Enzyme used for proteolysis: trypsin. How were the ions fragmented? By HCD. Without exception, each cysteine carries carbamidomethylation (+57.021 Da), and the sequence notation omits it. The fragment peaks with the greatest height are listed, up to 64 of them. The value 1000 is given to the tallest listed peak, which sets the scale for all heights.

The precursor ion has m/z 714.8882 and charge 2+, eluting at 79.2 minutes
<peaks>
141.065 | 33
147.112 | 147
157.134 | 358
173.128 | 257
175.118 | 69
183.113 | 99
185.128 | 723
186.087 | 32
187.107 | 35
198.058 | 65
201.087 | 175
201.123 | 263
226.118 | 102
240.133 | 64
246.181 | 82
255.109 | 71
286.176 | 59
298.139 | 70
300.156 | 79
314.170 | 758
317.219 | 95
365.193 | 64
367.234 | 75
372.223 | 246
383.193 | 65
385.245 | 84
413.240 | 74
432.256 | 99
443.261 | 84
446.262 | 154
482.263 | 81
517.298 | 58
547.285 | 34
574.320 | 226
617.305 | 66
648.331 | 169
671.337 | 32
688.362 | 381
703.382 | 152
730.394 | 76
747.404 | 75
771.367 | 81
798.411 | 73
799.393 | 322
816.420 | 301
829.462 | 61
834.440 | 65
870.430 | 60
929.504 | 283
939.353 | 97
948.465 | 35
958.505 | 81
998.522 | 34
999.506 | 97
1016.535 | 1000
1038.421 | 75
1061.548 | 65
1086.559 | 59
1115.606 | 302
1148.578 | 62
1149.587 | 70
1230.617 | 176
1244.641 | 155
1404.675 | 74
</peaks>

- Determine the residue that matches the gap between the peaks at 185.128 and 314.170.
  The two peaks differ by 129.042; this matches glutamate (E), residue mass 129.043.

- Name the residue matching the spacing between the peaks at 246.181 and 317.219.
  The match is alanine (A): gap 71.038, residue mass 71.037.

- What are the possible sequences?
  1. LAEVSLQNGAEAVK, 0.99

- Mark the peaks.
  1016.535 y10, 314.170 b3, 185.128 b2, 688.362 y7, 157.134 a2, 799.393 y8-NH3, 1115.606 y11, 816.420 y8, 929.504 y9, 201.123 SL internal, 173.128 SL-CO internal, 574.320 y6, 201.087 AE internal, 1244.641 y12, 446.262 y4, 147.112 y1, 183.113 SL-H2O internal, 999.506 y10-NH3, 317.219 y3, 385.245 a4, 246.181 y2, 482.263 b5-H2O, 300.156 AEV internal, 413.240 b4, 798.411 y8-H2O, 286.176 a3, 517.298 y5, 187.107 VS internal, 998.522 y10-H2O, 671.337 y7-NH3
Probably mixed in: GGASVVQHPEEAQFPYAPQK [z=3] - 186.087 b3, 372.223 y3, 443.261 y4, 703.382 y6, 1404.675 y12